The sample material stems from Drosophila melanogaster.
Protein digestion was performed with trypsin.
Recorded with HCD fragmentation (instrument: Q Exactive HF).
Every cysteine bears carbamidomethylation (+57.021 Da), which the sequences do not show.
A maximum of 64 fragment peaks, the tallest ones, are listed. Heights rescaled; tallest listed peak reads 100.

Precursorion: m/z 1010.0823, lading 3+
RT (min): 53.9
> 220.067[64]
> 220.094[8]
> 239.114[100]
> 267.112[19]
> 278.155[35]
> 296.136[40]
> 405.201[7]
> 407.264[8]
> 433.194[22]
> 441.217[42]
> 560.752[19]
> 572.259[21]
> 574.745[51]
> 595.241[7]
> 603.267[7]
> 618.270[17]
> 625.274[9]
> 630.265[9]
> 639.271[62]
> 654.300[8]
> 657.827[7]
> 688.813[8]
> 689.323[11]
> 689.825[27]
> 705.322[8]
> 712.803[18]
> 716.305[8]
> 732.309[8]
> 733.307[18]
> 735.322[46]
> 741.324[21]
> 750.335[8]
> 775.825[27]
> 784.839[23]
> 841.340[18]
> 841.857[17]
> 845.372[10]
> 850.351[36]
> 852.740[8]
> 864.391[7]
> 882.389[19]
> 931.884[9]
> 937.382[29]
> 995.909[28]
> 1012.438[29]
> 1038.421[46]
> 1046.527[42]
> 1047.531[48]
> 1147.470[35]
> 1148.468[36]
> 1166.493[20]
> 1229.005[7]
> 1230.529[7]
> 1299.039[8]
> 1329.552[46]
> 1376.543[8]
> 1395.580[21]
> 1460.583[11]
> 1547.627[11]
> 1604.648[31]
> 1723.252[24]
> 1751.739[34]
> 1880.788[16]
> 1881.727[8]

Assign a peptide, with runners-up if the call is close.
{"THGHGQTYEHEFGSMYQTSDYMYMK": "99%"}

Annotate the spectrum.
- 278.16: y2
- 441.22: y3
- 572.26: y4
- 735.32: y5
- 850.35: y6
- 937.38: y7
- 1038.42: y8
- 1166.49: y9
- 1329.55: y10
- 1460.58: y11
- 1547.63: y12
- 1604.65: y13
- 1751.74: y14
- 1880.79: y15
- 1395.58: y23^2
- 239.11: b2
- 296.14: b3
- 433.19: b4
- 618.27: b6
- 882.39: b8
- 574.75: b10^2
- 639.27: b11^2
- 712.80: b12^2
- 741.32: b13^2
- 784.84: b14^2
- 931.88: b16^2
- 995.91: b17^2
- 1147.47: b20^2
- 1229.01: b21^2
- 864.39: b8-H2O
- 630.27: b11-H2O^2
- 732.31: b13-H2O^2
- 775.83: b14-H2O^2
- 841.34: b15-H2O^2
- 405.20: a4
- 267.11: int. EH